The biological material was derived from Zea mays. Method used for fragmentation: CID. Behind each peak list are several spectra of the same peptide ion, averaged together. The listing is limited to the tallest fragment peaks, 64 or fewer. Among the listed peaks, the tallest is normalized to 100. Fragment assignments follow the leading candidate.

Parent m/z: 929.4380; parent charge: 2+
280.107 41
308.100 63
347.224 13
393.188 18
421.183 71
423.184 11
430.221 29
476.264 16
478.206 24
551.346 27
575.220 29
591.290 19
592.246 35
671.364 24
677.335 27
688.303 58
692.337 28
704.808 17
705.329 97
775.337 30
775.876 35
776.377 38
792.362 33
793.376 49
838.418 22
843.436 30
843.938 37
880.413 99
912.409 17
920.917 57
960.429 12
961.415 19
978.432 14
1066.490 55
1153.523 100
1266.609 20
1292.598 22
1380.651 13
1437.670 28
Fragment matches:
mz,ion
347.224,y3+
476.264,y4+
591.290,y5+
692.337,y6+
793.376,y7+
880.413,y8+
1066.490,y9+
1153.523,y10+
1266.609,y11+
1380.651,y12+
1437.670,y13+
775.876,y14++
308.100,b2+
421.183,b3+
478.206,b4+
592.246,b5+
705.329,b6+
792.362,b7+
978.432,b8+
575.220,b5-NH3+
688.303,b6-NH3+
775.337,b7-NH3+
960.429,b8-H2O+
961.415,b8-NH3+
280.107,a2+
393.188,a3+
677.335,a6+
920.917,prec-NH3++
776.377,y14++ isotope
Proposed peptide: C(cam)FIGNLSWSTTDESLK
Estimated probability: 99%
Other possibilities: n/a
PTMs: carbamidomethylation on C1
Chemical formula: C81H124N20O28S
Calculated mass: 1856.8615 Da
Explained intensity: 83%